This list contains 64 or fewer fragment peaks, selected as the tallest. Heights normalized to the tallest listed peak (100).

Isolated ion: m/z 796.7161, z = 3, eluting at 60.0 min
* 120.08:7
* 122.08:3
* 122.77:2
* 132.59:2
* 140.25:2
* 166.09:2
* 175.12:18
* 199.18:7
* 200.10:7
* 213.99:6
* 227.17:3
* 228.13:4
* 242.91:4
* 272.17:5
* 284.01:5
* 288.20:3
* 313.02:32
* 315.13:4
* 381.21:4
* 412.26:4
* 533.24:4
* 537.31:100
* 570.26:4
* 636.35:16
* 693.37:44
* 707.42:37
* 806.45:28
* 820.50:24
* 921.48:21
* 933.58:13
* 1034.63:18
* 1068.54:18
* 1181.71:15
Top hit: AQSSQDAVSSMNLFDLGGQYLR at M+1
ID confidence: very likely, 90%
Calculated mass: 2386.1223 Da; Explained intensity: 36%; Neutral mass: 2387.126 Da (M+1 peak); Residues the ladder does not order: A1-Q2, S3-L13, G18-Y20
Fragment assignments:
* 120.08 = imm. F
* 175.12 = y1
* 200.10 = b2
* 228.13 = int(LGG)
* 288.20 = y2
* 636.35 = y5
* 693.37 = y6
* 806.45 = y7
* 921.48 = y8
* 1068.54 = y9

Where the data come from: Material from Homo sapiens was analysed. The protease here was trypsin. The method of fragmentation was HCD.